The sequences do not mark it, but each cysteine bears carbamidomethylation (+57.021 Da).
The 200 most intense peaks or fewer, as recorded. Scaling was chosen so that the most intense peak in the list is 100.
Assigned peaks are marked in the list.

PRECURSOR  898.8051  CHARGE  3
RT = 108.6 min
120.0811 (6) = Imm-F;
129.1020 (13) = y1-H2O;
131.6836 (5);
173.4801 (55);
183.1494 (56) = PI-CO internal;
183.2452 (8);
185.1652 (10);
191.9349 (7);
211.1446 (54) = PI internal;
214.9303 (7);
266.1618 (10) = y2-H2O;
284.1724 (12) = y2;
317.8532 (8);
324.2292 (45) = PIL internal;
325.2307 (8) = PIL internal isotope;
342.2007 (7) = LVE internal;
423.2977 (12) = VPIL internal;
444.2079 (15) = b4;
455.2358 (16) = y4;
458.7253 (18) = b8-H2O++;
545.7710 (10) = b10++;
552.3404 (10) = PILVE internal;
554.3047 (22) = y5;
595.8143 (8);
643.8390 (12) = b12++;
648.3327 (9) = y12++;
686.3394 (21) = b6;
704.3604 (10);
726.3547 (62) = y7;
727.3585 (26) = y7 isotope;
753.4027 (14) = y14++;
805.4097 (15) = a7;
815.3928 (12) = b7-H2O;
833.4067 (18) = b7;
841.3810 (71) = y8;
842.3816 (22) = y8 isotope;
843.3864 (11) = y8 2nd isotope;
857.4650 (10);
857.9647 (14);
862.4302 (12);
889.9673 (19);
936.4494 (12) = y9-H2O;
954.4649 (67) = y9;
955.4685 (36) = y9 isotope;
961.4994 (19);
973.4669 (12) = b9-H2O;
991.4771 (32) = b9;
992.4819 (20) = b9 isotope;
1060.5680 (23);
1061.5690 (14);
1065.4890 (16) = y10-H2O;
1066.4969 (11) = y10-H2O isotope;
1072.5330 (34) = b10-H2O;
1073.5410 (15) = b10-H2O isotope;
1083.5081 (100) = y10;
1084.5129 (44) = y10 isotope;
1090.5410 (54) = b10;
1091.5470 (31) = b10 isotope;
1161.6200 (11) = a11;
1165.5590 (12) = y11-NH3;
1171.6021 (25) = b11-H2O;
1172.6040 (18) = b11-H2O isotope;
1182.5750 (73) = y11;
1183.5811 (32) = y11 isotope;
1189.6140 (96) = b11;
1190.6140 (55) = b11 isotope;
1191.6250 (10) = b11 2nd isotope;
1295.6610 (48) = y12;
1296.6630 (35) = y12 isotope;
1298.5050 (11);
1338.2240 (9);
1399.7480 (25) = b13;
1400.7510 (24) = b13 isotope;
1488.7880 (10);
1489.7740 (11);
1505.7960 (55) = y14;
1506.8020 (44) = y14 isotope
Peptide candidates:
  [Acetyl]-SKGEELFTGVVPILVELDGDVNGHK [secure, 99%]
Mods: acetylation on the N-terminus
Molecular formula: C120H192N30O40
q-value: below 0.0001
From protein: Green fluorescent protein (GFP, P42212)
Position in protein: 2-26
Protein's organism: Aequorea victoria
Measured neutral mass: 2693.393 Da

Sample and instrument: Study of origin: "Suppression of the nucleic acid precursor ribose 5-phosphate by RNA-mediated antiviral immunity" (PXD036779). Organism(s): Homo sapiens. The study asks how the antiviral kinase PKR changes host glucose metabolism, and proposes that it phosphorylates and inhibits ribose 5-phosphate isomerase A (RPIA). In this proteomics part, split-Venus-tagged RPIA was co-expressed in PKR-suppressed HEK293 cells with either wild-type PKR or kinase-dead PKR (K296R). Complexes were captured by GFP-Trap to map phosphorylated residues. Recorded for this sample: strain: HEK293 (PKR suppressed); material: cells; time: 48 h after transfection; extract: GFP-Trap pull-down, tryptic digest. The peptides result from digestion with trypsin. The spectra were recorded on Orbitrap Fusion.